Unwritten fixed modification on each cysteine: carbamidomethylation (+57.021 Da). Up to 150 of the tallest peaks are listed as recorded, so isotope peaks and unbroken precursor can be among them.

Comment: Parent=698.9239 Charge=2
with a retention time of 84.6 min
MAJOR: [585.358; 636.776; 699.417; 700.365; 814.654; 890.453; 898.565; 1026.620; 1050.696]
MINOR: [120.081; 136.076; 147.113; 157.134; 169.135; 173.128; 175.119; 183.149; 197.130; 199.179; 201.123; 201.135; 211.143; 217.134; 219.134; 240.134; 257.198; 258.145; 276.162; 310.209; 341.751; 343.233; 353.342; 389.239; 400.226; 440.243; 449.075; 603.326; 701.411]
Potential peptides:
1) ISGLQSLLPVLEK	0.99
Modified residues: none; Molecular formula: C64H113N15O19; Error: -0.3 ppm; Intensity explained: 44%; Backbone bonds with an ion: 7 of 12; Protein: Mitochondrial chaperonin 60 (cpn60C, I2FKQ9); Location: 254-266; Species: Chlamydomonas reinhardtii
Fragment matches: y1 (147.11); int PV-CO (169.14); a2 (173.13); int LP-CO (183.15); int PV (197.13); b2 (201.12); int LP (211.14); b3-H2O (240.13); b3 (258.15); y3 (389.24); y5 (585.36); y8 (898.57); y9 (1026.62)

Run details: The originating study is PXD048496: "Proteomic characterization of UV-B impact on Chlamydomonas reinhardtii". In terms of species, the sample is from Chlamydomonas reinhardtii. Recorded for this sample: material: cells, membrane-enriched pellet; treatment: control (UV-B blocked); time: 16 h; medium: High Salt Medium. The proteins had been digested by trypsin. Instrument of acquisition: Q Exactive HF.